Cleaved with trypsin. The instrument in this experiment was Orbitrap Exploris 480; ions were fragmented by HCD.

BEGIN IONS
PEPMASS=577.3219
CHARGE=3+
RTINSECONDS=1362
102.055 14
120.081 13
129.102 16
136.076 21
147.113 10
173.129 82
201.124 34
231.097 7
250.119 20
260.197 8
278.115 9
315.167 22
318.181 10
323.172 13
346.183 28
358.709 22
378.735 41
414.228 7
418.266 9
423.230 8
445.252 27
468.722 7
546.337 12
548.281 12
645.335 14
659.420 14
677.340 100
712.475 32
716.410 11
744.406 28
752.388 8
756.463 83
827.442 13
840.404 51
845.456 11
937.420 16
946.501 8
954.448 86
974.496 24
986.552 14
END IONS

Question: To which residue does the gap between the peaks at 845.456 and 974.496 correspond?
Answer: With a residue mass of 129.043, glutamate (E) matches the gap of 129.040.

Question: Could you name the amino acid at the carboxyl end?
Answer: The residue is lysine (K).

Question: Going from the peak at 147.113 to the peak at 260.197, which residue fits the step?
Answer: The residue matching the gap of 113.084 is leucine or isoleucine (L/I), residue mass 113.084.

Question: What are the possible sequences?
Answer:
1. VYREPVTEPLQTGIK [confident]

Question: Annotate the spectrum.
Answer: 147.113 y1, 260.197 y2, 418.266 y4, 756.463 y7, 378.735 y7(2+), 986.552 y9, 548.281 b4, 645.335 b5, 323.172 b5(2+), 744.406 b6, 845.456 b7, 423.230 b7(2+), 974.496 b8, 129.102 y1-H2O, 201.124 y4-NH3(2+), 827.442 b7-H2O, 414.228 b7-H2O(2+), 716.410 a6, 946.501 a8, 102.055 imm E, 136.076 imm Y

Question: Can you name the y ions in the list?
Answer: y1, y2, y4, y7 and y9.

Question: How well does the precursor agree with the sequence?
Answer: theoretical_mz=577.3210; error=+1.6 ppm.